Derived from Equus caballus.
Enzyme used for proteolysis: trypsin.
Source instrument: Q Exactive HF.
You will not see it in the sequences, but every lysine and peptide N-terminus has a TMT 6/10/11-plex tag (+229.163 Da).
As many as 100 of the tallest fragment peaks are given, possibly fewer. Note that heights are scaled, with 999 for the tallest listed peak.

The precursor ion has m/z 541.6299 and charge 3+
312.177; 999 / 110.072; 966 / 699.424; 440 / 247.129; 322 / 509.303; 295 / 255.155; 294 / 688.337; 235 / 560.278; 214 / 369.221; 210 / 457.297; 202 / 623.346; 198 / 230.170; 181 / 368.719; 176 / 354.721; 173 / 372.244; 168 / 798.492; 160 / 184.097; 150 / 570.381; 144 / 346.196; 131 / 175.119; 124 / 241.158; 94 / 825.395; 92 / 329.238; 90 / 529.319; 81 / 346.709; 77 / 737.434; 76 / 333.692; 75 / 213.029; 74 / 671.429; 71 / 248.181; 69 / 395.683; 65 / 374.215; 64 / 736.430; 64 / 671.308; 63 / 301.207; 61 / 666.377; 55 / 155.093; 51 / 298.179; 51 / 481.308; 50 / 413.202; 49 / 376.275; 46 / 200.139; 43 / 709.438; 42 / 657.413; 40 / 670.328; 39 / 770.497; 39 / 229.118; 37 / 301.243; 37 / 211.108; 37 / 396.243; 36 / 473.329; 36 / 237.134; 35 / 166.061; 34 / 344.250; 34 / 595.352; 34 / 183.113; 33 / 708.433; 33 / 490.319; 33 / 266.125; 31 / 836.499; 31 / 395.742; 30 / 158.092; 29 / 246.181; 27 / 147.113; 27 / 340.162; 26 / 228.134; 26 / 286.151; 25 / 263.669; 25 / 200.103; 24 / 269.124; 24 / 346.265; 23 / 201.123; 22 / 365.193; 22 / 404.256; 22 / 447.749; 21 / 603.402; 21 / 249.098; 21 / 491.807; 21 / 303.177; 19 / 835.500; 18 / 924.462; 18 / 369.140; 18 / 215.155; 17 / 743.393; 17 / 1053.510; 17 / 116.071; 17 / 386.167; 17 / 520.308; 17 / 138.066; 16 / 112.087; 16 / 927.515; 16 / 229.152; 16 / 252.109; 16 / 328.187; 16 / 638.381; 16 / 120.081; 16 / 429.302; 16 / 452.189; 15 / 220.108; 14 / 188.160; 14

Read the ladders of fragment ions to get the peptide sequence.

From precursor m/z 541.6299 and charge 3+, the neutral mass comes to 1621.868 Da.

Take water plus a proton (19.018) as the start and read the y series from the C-terminus:
y1 175.119: +156.101 = R
y2 303.177: +128.058 = Q
y3 374.215: +71.038 = A
y 560.278: +186.063 = perhaps W, or A + D, or E + G (order unknown)
y 688.337: +128.059 = Q
y 825.395: +137.058 = H
y 924.462: +99.067 = V
y 1053.510: +129.048 = E
How far from the last y ion to MH+? 569.37 = residues left unassigned

b ladder, starting at 1.007 for a proton, read from the N-terminus:
b1 329.238: +328.231 = V with the terminal +229.16
b2 457.297: +128.059 = Q
b3 570.381: +113.084 = L/I
b4 699.424: +129.043 = E
b5 798.492: +99.068 = V

Reading, N- to C-terminus: VQLEVHQ[186.063]AQR (unresolved stretches are given as masses). Any L could be I.

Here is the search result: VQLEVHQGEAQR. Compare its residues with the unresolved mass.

186.063: GE, 186.064 by calculation
Total: 1621.874 Da calculated, 1621.868 Da from the precursor.

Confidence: 99%
Explained peaks: 110.07: Imm-H | 112.09: Imm-R-NH3 | 158.09: y(1)-NH3 | 175.12: y(1) | 230.17: tag ion | 286.15: y(2)-NH3 | 301.24: a(1) | 303.18: y(2) | 329.24: b(1) | 365.19: int VHQ | 374.22: y(3) | 386.17: int QGEA | 413.20: y(7)^2+ | 429.30: a(2) | 452.19: int HQGE | 457.30: b(2) | 560.28: y(5) | 570.38: b(3) | 670.33: y(6)-H2O | 671.31: y(6)-NH3 | 671.43: a(4) | 688.34: y(6) | 699.42: b(4) | 770.50: a(5) | 798.49: b(5) | 825.40: y(7) | 924.46: y(8) | 1053.51: y(9)